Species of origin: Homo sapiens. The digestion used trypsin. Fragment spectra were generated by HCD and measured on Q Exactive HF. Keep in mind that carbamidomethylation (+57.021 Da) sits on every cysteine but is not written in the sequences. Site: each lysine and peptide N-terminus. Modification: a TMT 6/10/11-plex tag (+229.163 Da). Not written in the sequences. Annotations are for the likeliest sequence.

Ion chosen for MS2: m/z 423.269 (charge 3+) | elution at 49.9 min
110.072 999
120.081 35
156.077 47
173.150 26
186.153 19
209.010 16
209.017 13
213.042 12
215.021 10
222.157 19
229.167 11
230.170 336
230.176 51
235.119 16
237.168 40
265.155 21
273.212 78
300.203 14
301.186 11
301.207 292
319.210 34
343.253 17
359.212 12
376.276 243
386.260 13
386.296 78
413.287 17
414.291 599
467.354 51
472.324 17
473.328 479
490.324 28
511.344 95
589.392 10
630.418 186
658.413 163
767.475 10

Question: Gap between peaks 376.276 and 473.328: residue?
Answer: They sit 97.052 apart, and that matches proline (P) (residue mass 97.053).

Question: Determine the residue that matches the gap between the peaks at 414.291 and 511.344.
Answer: The match is proline (P): gap 97.053, residue mass 97.053.

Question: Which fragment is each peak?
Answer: y1 376.276, y2 473.328, y2(2+) 237.168, b1 301.207, b2 414.291, b3 511.344, b4 658.413, a1 273.212, a2 386.296, a4 630.418, internal HP 235.119, immonium H 110.072, immonium F 120.081, tag ion 230.170

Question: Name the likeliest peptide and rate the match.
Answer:
  ALPFHPK	confident, 99%

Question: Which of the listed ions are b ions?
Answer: b1, b2, b3 and b4.

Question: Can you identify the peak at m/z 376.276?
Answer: m/z 376.276: y1, the last residue (K), charge 1+.